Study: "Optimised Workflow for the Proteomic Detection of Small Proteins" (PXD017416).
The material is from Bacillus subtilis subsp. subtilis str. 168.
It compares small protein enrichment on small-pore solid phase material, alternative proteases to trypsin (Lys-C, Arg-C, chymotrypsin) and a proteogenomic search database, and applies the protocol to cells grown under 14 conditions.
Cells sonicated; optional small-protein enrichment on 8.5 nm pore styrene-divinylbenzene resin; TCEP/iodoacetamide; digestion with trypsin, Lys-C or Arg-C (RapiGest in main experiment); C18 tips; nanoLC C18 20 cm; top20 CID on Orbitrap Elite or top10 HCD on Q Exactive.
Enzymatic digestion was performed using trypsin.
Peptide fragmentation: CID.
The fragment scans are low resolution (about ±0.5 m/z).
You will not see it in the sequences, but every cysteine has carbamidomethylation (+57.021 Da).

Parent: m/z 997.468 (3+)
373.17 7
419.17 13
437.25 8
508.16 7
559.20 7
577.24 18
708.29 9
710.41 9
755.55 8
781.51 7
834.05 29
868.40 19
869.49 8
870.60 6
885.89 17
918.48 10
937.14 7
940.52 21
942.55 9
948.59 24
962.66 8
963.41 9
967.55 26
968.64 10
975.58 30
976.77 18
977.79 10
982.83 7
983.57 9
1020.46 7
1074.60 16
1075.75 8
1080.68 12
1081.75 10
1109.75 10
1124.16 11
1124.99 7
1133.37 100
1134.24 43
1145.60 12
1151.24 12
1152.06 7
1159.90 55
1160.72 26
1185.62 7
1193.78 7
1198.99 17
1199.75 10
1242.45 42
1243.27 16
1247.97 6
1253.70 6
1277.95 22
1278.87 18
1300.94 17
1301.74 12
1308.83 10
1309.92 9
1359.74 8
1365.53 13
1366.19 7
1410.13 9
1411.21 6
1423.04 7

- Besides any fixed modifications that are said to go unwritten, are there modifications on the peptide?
  The answer is yes: carbamylation on the N-terminus.

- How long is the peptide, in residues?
  Number of residues: 26.

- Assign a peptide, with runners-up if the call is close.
  (+43.01)-ETYASMPEDERENAMLIVSAHSLPEK (confidence 0.85)

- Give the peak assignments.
  373.17 is y3; 419.17 is b3-H2O; 437.25 is b3; 508.16 is b4; 577.24 is b5-H2O; 708.29 is b6-H2O; 710.41 is y6; 755.55 is y14²⁺; 781.51 is y7; 834.05 is b14²⁺; 868.40 is y8; 869.49 is y8 isotope; 940.52 is y25³⁺; 962.66 is y17²⁺; 967.55 is y9; 968.64 is y9 isotope; 1020.46 is y18²⁺; 1080.68 is y10; 1081.75 is y10 isotope; 1124.16 is y20-H2O²⁺; 1133.37 is y20²⁺; 1193.78 is y11; 1198.99 is y21²⁺; 1242.45 is y22²⁺; 1277.95 is y23²⁺; 1410.13 is y25²⁺; 1423.04 is b25²⁺

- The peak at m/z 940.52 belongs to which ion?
  m/z 940.52 is labelled y25³⁺, which refers to the last 25 residues (TYASMPEDERENAMLIVSAHSLPEK), charge 3+.

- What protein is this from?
  Coproporphyrin III ferrochelatase (cpfC, P32396), residues 163 to 188.

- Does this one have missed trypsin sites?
  The chain stayed uncut after R11, which makes 1.

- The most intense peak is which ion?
  The annotation at m/z 1133.37 is y20²⁺, which stands for the last 20 residues (PEDERENAMLIVSAHSLPEK), charge 2+.